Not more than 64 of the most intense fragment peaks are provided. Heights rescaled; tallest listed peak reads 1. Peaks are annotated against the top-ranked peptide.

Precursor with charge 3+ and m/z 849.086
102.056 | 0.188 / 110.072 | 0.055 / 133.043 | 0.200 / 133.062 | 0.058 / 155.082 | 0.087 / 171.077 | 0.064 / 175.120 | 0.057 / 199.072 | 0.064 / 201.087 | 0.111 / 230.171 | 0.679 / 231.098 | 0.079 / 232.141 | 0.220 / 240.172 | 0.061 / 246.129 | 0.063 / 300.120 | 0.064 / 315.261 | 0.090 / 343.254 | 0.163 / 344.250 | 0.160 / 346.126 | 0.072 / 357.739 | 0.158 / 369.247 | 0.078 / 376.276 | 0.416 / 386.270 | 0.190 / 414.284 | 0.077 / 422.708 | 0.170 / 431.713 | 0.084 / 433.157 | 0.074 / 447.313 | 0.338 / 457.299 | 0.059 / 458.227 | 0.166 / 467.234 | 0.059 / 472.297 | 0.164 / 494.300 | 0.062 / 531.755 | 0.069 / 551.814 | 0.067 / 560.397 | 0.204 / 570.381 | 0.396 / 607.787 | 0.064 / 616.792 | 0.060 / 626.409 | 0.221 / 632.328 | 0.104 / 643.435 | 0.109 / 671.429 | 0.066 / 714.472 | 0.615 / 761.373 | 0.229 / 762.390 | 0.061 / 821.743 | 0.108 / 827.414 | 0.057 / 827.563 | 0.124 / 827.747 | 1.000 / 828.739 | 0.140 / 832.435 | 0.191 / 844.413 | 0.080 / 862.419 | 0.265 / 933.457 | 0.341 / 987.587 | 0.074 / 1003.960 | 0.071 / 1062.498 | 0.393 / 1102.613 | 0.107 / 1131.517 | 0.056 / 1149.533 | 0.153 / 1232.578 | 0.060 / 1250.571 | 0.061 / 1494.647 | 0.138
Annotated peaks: 376.28 -> y1 +K[TMT6plex], 447.31 -> y2 +A, 560.40 -> y3 +I, 343.25 -> b1 +[TMT6plex]-I, 472.30 -> b2 +E, 632.33 -> b3 +C[Carbamidomethyl], 761.37 -> b4 +E, 862.42 -> b5 +T, 933.46 -> b6 +A, 1062.50 -> b7 +E, 1149.53 -> b8 +S, 1250.57 -> b9 +T, 1494.65 -> b11 +ED, 643.44 -> y4-CH4SO, 714.47 -> y5-CH4SO, 987.59 -> y7-CH4SO, 1102.61 -> y8-CH4SO, 844.41 -> b5-H2O, 1131.52 -> b8-H2O, 1232.58 -> b9-H2O, 315.26 -> a1, 827.75 -> p-CH4SO^3, 346.13 -> int(TED), 433.16 -> int(STED), 102.06 -> immonium E, 133.04 -> immonium C(cam), 230.17 -> intact tag
Putative peptide: [TMT6plex]-IEC[Carbamidomethyl]ETAESTEDC[Carbamidomethyl]IAM[Oxidation]IAK[TMT6plex] (confidence 0.90)
Modifications: a TMT 6/10/11-plex tag on the N-terminus, carbamidomethylation on C3, carbamidomethylation on C12, oxidation on M15 and a TMT 6/10/11-plex tag on K18
Formula: C99[13C]8H179N23[15N]2O39S3
Calculated monoisotopic mass: 2544.2163 Da
Matched intensity: 62%
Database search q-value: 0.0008
Protein match: Serotransferrin (TF, A0ABI7XZV6)
Protein positions: 390-407
Taxon: Felis catus

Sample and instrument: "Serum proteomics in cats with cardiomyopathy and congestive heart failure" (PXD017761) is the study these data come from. The specimen is from Felis catus. The protease used was trypsin. Spectra from Q Exactive.